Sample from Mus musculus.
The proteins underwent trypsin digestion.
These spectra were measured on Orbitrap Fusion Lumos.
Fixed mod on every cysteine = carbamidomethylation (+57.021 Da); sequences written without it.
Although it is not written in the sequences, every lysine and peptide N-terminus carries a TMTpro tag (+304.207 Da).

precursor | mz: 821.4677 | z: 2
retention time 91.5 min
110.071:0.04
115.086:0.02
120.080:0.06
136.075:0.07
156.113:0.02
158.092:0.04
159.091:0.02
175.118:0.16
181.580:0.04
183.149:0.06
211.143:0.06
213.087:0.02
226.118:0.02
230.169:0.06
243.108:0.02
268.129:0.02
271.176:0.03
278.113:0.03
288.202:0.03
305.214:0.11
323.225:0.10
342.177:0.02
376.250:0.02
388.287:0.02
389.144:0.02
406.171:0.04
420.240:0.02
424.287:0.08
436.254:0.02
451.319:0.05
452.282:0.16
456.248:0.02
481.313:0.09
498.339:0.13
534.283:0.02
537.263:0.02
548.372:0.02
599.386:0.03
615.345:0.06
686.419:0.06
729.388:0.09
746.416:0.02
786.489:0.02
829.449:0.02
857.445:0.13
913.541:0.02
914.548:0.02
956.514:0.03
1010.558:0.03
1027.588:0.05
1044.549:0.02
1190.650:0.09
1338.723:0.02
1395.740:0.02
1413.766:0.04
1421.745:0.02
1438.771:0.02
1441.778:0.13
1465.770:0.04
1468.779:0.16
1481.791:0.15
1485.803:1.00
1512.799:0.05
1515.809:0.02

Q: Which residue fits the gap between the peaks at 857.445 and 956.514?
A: Gap 99.069: valine (V), residue mass 99.068.

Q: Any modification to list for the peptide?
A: No modification to report.

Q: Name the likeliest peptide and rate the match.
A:
#1 FYNQVSTPLLR (0.99)

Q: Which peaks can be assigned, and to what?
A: 175.118 y1, 452.282 b1, 498.339 y4, 857.445 b4, 305.214 whole tag, 481.313 y4-17, 729.388 b3, 1190.650 y10, 424.287 a1, 136.075 imm. Y, 615.345 b2, 120.080 imm. F, 686.419 y6, 1027.588 y9, 406.171 internal YNQ, 158.092 y1-17, 1010.558 y9-17, 271.176 y2-17, 956.514 b5, 288.202 y2, 599.386 y5, 914.548 y8+i, 913.541 y8, 829.449 a4, 342.177 internal NQV